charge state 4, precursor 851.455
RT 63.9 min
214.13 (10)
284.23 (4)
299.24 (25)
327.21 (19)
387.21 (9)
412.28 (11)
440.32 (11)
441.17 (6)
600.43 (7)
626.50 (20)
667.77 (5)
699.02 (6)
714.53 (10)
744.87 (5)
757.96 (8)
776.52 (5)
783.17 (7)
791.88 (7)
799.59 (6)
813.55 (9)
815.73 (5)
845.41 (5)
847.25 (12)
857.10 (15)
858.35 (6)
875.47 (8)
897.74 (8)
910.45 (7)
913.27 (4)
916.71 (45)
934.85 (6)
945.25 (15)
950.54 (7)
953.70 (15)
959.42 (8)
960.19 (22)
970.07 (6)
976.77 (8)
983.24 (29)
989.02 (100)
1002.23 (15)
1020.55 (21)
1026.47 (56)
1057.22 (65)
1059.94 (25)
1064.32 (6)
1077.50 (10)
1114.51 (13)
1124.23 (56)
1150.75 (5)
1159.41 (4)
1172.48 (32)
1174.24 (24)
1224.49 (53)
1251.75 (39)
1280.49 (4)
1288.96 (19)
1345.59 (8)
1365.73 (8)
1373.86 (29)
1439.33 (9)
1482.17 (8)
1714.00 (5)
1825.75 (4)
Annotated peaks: b_3 (214.13); a_4 (299.24); b_4 (327.21); a_5 (412.28); b_5 (440.32); y_5 (600.43); y_11++ (626.50); y_6 (714.53); y_21+++ (783.17); y_7 (813.55); precursor-H2O++++ (847.25); y_25+++ (916.71); y_18++ (1002.23); y_28+++ (1026.47); y_19++ (1059.94); y_20++ (1124.23); y_22++ (1224.49); y_11 (1251.75); y_23++ (1288.96); b_26++ or y_24++ (1345.59); y_27++ (1482.17)
Assignment: GVGIISEGNETVEDIAARLNIPVNQVNPREAK (high, 99%)
PTMs: none
Explained intensity: 45%
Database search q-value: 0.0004
Source protein: Sodium/potassium-transporting ATPase subunit alpha (LOC110081459, A0ABM5F4D5)
Protein positions: 634-665
Taxon: Pogona vitticeps
Observed mass: 3401.791 Da
Order not shown by the fragments: G1-G3, S6-E7, G8-N9, I15-I21, P22-Q25, P28-K32

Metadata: The material is from Pogona vitticeps. Digestion protease: trypsin. MS/MS acquired on Orbitrap Fusion Lumos. Fragment tolerance: 0.5 m/z.